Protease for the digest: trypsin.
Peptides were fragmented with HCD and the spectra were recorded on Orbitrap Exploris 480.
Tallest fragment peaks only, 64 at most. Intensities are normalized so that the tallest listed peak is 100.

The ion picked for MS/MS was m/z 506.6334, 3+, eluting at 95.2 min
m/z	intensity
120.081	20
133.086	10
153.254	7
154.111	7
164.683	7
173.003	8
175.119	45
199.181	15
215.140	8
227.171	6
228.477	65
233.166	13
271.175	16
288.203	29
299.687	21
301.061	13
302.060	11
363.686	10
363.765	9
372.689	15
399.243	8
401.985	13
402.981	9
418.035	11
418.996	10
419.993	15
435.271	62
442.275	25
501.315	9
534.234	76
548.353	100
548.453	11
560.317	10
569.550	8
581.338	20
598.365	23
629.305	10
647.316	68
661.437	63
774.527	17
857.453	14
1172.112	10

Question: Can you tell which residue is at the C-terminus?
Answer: Arginine, i.e. R.

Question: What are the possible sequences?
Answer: LREC[Dioxidation]LPLIIFLR
Confidence: probable, 85%

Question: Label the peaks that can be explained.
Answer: 175.119 y1+ | 288.203 y2+ | 435.271 y3+ | 548.353 y4+ | 661.437 y5+ | 774.527 y6+ | 399.243 b3+ | 534.234 b4+ | 647.316 b5+ | 372.689 b6++ | 857.453 b7+ | 271.175 y2-NH3+ | 629.305 b5-H2O+ | 363.686 b6-H2O++ | 120.081 immonium F

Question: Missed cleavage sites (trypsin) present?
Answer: The count is 1, after R2.

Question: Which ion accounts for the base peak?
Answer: m/z 548.353 is due to y4+, that is, the last 4 residues (IFLR), charge 1+.

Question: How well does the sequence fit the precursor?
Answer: Calculated m/z 506.6339 implies an error of -1.0 ppm.

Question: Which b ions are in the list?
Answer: b3, b4, b5, b6 and b7.